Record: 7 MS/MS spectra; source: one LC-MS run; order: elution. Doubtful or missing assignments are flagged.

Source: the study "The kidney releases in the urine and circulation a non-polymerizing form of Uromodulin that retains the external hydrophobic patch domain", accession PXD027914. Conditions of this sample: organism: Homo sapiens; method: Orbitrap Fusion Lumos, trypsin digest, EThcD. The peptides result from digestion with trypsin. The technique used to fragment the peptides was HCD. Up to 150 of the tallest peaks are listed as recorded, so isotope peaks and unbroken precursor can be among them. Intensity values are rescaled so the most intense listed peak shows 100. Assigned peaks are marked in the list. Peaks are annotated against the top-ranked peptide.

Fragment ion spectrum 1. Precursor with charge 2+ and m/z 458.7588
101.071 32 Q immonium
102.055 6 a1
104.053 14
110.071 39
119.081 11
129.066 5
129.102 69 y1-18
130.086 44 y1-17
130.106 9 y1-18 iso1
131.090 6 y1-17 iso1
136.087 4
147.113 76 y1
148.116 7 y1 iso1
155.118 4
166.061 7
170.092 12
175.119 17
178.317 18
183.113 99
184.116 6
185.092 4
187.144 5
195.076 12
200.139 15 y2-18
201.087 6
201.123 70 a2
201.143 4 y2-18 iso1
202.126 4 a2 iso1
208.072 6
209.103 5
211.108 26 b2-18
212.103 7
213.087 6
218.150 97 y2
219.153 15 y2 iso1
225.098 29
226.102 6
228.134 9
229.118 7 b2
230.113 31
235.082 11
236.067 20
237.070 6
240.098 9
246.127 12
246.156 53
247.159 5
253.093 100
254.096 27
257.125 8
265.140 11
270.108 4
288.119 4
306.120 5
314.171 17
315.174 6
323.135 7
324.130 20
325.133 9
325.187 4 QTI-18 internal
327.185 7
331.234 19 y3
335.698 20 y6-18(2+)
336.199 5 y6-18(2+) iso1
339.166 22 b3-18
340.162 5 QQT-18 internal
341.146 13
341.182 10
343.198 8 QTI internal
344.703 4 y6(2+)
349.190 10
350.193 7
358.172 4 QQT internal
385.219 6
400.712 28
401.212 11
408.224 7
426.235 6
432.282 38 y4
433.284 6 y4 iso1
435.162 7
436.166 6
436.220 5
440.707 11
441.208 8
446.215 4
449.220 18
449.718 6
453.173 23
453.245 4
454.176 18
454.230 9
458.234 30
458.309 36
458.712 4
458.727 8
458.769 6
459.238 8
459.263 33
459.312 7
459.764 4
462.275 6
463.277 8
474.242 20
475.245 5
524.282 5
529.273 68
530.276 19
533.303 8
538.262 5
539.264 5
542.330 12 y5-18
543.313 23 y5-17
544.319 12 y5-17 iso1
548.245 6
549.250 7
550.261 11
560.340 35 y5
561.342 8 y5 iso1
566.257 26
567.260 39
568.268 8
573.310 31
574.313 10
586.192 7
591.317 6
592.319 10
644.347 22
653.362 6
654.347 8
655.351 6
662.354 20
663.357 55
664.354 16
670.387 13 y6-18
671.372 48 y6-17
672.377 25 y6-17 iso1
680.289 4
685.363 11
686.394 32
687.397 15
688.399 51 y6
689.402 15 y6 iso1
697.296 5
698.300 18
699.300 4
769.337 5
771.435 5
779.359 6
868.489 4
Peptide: EVQQTIAK
Assignment confidence: 98%
Lower-ranked matches: -
Error: +0.5 ppm | Explained intensity: 35%
Another precursor seems to contribute: DHAELMAK [z=2] - 253.093 (b2), 324.130 (b3), 349.190 (y3), 453.173 (b4), 462.275 (y4), 566.257 (b5), 591.317 (y5), 662.354 (y6), 697.296 (b6)

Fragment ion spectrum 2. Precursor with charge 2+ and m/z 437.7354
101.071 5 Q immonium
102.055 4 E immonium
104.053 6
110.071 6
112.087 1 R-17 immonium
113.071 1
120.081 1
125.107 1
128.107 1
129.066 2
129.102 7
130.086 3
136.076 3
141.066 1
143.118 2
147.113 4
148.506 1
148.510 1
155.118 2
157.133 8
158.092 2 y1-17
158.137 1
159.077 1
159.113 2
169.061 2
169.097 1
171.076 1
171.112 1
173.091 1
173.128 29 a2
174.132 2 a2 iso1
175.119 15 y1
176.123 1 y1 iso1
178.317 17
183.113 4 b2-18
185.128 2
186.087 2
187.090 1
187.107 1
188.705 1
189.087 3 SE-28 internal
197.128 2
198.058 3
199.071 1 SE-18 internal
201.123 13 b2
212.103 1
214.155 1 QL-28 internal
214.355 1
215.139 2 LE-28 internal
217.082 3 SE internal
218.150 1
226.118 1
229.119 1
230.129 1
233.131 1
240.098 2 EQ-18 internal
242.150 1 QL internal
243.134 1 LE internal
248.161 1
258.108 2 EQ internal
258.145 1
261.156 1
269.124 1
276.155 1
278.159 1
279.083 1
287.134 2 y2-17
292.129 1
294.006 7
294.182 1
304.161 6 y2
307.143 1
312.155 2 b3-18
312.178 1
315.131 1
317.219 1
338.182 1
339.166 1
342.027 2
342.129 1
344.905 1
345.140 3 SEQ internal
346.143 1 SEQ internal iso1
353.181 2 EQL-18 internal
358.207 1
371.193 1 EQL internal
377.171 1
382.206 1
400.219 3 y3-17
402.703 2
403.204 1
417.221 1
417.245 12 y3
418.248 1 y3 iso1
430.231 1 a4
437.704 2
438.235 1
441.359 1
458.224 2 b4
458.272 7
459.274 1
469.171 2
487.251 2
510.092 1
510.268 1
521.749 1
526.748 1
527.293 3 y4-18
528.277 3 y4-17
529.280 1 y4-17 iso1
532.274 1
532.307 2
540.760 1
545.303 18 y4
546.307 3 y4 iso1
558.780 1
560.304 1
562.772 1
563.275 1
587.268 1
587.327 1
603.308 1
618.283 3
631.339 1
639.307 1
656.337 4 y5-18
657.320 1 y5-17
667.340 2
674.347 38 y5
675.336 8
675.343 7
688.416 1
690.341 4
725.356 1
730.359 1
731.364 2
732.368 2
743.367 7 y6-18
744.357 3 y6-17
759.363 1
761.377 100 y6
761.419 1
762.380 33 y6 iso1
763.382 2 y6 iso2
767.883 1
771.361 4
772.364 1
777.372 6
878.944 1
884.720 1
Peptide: ISEQLER
Assignment confidence: 95%
Lower-ranked matches: -
Error: +0.7 ppm | Explained intensity: 62%

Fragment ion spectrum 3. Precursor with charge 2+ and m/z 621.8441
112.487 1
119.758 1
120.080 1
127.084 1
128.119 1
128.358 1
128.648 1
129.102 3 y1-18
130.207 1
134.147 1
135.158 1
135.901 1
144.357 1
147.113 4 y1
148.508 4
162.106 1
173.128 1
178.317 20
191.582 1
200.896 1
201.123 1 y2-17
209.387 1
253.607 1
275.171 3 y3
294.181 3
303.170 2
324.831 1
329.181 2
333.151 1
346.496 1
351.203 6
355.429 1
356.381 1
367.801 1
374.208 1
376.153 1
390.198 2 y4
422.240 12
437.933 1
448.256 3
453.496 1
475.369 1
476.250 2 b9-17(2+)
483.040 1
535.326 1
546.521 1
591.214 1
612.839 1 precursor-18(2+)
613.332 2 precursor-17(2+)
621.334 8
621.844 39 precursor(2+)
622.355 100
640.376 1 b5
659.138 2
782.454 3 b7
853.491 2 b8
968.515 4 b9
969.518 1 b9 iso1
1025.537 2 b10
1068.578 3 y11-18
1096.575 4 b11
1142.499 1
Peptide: RLLEQAAADGAK
Assignment confidence: 90%
Lower-ranked matches: -
Error: +0.7 ppm | Explained intensity: 29%

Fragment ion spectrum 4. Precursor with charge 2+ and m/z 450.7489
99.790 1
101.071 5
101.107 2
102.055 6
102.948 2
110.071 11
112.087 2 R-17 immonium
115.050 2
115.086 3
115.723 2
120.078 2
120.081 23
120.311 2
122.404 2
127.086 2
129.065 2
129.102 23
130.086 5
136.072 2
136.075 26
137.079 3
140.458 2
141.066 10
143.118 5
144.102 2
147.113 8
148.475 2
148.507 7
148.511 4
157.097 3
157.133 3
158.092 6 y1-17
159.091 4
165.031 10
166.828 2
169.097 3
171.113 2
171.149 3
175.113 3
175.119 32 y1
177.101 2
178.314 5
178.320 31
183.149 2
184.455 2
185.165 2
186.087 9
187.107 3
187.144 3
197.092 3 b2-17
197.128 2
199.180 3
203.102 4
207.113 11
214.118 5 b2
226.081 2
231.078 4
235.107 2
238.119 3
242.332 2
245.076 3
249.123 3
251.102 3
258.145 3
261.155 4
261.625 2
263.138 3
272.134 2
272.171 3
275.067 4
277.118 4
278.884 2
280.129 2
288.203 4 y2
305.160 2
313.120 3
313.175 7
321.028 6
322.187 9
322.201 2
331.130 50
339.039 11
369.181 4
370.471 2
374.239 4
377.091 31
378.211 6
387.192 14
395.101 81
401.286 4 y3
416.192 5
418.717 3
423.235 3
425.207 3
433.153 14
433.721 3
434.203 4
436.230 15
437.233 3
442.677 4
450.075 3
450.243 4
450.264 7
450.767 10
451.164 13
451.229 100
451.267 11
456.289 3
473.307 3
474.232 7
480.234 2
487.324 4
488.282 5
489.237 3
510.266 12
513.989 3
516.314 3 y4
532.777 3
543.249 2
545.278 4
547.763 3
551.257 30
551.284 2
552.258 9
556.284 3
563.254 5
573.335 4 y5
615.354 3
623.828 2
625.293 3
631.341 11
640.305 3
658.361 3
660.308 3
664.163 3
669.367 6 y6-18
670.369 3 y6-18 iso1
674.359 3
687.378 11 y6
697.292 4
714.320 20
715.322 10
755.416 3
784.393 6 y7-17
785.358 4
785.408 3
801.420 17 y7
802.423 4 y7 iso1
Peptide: VNNGDLLR
Assignment confidence: 85%
Lower-ranked matches: -
Error: +0.9 ppm | Explained intensity: 11%

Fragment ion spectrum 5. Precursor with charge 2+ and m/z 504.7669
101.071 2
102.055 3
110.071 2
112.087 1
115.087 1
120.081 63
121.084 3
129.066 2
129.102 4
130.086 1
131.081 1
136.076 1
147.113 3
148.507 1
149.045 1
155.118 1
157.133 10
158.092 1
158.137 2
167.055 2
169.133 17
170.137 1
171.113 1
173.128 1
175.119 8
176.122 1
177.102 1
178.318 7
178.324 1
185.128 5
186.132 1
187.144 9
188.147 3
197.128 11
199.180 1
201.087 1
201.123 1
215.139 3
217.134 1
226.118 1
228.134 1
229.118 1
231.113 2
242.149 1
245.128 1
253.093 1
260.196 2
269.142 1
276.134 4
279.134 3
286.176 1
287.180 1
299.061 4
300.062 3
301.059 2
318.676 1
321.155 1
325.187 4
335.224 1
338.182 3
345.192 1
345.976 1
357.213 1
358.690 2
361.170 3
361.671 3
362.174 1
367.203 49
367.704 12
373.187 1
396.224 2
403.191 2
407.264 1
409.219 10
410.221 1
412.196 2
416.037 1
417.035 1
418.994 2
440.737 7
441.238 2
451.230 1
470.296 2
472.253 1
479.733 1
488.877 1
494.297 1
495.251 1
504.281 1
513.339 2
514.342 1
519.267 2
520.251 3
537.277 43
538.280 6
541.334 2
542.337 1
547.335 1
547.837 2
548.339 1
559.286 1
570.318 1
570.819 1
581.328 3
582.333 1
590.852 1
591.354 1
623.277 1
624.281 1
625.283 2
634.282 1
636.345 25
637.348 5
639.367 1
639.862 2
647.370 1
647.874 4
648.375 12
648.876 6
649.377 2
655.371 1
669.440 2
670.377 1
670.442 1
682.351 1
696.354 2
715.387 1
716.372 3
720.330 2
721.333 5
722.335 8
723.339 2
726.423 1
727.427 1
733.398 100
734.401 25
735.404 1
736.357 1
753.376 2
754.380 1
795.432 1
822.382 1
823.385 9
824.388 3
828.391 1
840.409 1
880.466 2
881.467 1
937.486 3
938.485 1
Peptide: none found

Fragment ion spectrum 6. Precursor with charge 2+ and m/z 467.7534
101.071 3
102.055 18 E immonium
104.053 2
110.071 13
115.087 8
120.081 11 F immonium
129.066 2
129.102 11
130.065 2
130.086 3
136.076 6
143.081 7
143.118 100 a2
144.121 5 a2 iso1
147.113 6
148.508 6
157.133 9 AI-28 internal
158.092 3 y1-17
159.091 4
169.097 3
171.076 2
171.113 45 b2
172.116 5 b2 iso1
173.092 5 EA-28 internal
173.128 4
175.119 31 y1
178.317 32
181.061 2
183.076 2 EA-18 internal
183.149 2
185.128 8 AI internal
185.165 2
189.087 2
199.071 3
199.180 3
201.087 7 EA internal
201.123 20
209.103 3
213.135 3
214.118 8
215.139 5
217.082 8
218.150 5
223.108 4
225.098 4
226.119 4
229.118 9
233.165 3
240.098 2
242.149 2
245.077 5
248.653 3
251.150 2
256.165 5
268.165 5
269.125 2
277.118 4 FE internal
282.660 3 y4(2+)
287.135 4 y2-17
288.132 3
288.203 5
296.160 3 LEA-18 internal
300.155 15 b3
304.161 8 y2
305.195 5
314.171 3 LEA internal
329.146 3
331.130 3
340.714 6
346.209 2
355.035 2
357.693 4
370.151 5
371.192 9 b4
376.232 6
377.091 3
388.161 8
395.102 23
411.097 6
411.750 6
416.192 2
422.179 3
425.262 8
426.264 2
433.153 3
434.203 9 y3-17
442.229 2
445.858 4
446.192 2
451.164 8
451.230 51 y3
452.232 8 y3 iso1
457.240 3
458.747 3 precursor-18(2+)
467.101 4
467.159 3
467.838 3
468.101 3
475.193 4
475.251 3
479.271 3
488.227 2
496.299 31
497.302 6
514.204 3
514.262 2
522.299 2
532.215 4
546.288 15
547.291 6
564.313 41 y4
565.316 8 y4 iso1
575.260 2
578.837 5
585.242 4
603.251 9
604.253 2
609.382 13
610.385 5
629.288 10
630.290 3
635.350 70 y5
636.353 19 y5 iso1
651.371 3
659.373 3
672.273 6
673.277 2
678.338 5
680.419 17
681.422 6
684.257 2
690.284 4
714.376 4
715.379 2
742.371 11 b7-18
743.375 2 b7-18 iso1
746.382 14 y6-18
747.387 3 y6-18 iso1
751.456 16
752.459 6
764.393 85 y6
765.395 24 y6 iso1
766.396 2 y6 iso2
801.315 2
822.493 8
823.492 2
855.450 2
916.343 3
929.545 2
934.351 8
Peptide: GLEAIFER
Assignment confidence: 95%
Lower-ranked matches: -
Error: +0.3 ppm | Explained intensity: 52%

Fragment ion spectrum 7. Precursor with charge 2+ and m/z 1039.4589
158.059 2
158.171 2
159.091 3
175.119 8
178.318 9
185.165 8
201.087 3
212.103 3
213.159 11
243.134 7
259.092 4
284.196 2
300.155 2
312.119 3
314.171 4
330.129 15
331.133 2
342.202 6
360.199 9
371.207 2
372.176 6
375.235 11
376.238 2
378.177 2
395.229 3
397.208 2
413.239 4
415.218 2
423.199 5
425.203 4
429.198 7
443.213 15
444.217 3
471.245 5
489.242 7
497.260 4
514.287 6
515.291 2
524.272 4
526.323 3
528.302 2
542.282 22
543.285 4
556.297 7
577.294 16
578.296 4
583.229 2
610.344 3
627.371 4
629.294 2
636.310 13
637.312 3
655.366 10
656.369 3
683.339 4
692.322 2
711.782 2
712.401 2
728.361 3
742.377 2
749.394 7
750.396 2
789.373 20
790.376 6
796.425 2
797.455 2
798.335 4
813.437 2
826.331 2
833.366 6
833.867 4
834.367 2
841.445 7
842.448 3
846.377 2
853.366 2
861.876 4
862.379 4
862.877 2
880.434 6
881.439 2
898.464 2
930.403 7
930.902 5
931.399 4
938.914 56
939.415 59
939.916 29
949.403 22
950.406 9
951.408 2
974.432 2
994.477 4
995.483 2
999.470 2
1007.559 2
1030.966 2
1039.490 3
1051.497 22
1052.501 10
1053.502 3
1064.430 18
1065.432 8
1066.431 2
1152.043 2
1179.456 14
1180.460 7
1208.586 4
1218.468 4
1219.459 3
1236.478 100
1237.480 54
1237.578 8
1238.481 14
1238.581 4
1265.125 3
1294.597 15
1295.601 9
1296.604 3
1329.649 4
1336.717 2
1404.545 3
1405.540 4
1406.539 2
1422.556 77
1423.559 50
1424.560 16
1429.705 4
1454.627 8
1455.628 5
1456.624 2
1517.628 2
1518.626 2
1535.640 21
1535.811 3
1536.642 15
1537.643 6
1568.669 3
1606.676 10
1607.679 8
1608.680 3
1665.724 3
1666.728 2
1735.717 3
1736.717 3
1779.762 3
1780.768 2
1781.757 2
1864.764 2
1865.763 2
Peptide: not identified
Some peaks fit a peptide that may have been co-isolated: DVDVIAQTDLGVQALASHPK [z=2] - 330.129 (b3), 429.198 (b4), 542.282 (b5), 1007.559 (y10), 1336.717 (y13), 1535.811 (y15)